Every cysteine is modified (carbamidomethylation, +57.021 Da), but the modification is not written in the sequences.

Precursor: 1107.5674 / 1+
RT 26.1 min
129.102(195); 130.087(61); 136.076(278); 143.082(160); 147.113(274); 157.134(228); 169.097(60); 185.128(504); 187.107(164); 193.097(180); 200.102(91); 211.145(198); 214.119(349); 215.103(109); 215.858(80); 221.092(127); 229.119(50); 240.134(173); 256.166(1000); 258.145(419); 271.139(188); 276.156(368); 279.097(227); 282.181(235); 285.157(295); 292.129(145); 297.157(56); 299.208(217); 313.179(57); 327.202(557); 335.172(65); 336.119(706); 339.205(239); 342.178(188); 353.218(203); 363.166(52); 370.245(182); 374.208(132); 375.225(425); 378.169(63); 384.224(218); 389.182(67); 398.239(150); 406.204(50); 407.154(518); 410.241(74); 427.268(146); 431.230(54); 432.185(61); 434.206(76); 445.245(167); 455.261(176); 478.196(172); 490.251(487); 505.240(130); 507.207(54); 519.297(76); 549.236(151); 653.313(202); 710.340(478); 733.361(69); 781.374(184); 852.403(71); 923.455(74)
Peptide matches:
1) ALAAAGYDVEK (confidence 0.99)
Mods: none; Theoretical neutral mass: 1106.5608 Da; Explained intensity: 74%; Cleavages seen: 9 of 10; Precursor neutral mass: 1106.560 Da; Residues whose order the peaks leave open: A1-L2
Peaks accounted for:
m/z 147.113: y1
m/z 276.156: y2
m/z 375.225: y3
m/z 490.251: y4
m/z 653.313: y5
m/z 710.340: y6
m/z 781.374: y7
m/z 852.403: y8
m/z 923.455: y9
m/z 185.128: b2
m/z 256.166: b3
m/z 327.202: b4
m/z 398.239: b5
m/z 455.261: b6
m/z 129.102: y1-H2O
m/z 258.145: y2-H2O
m/z 157.134: a2
m/z 299.208: a4
m/z 370.245: a5
m/z 427.268: a6
m/z 143.082: internal-AA
m/z 187.107: internal-DV-CO
m/z 193.097: internal-GY-CO
m/z 200.102: internal-AAG
m/z 214.119: internal-AAA
m/z 215.103: internal-DV
m/z 221.092: internal-GY
m/z 229.119: internal-VE
m/z 271.139: internal-AAAG
m/z 279.097: internal-YD
m/z 292.129: internal-AGY
m/z 336.119: internal-GYD
m/z 363.166: internal-AAGY
m/z 378.169: internal-YDV
m/z 407.154: internal-AGYD
m/z 507.207: internal-YDVE
m/z 136.076: Imm-Y

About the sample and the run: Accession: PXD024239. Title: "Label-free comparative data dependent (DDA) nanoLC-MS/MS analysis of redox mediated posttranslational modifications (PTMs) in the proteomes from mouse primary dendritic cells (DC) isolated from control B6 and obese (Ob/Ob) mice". Taxon: Mus musculus. Proteolytic enzyme: trypsin. The measurements were made on Q Exactive HF.